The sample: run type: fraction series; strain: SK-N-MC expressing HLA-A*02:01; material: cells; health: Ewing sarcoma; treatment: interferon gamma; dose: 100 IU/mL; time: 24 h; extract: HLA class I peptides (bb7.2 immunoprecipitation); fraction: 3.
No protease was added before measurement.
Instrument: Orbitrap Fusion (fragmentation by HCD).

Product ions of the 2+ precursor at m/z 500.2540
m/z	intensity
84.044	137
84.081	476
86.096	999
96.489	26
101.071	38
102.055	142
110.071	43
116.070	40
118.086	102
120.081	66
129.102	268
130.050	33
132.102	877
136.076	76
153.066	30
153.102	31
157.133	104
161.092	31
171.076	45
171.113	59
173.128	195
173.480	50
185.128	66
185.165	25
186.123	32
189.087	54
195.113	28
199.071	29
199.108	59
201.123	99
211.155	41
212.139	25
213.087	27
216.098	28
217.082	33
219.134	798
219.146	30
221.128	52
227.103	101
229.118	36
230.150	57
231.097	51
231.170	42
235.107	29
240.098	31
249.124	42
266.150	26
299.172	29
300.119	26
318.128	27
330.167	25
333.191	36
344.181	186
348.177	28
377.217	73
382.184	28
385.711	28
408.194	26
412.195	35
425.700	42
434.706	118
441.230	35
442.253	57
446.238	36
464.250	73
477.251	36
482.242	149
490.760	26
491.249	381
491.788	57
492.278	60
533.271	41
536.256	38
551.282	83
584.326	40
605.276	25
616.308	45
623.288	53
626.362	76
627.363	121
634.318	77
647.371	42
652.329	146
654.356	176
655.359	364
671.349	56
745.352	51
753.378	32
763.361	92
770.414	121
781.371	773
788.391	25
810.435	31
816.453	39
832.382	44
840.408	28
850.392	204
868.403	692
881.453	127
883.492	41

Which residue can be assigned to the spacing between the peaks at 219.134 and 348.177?
Observed 129.043, residue mass 129.043, matched to glutamate (E).

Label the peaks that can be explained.
132.10 [y1], 219.13 [y2], 348.18 [y3], 536.26 [y5], 623.29 [y6], 230.15 [b2], 377.22 [b3], 464.25 [b4], 551.28 [b5], 652.33 [b6], 781.37 [b7], 868.40 [b8], 434.71 [b8^2], 201.12 [y2-H2O], 330.17 [y3-H2O], 605.28 [y6-H2O], 212.14 [b2-H2O], 446.24 [b4-H2O], 533.27 [b5-H2O], 634.32 [b6-H2O], 763.36 [b7-H2O], 382.18 [b7-H2O^2], 850.39 [b8-H2O], 425.70 [b8-H2O^2], 753.38 [a7], 840.41 [a8], 491.25 [precursor-H2O^2], 161.09 [internal ST-CO], 171.08 [internal ST-H2O], 189.09 [internal ST], 199.07 [internal ES-H2O], 213.09 [internal TE-H2O], 217.08 [internal ES], 221.13 [internal TF-CO], 231.10 [internal TE], 235.11 [internal FS], 249.12 [internal TF], 300.12 [internal STE-H2O], 318.13 [internal STE], 84.04 [imm(E-H2O)], 84.08 [imm(K-NH3)], 86.10 [imm(L/I)], 102.06 [imm(E)], 120.08 [imm(F)]

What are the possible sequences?
  KTFSSTESL: very strong

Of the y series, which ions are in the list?
y1, y2, y3, y5 and y6.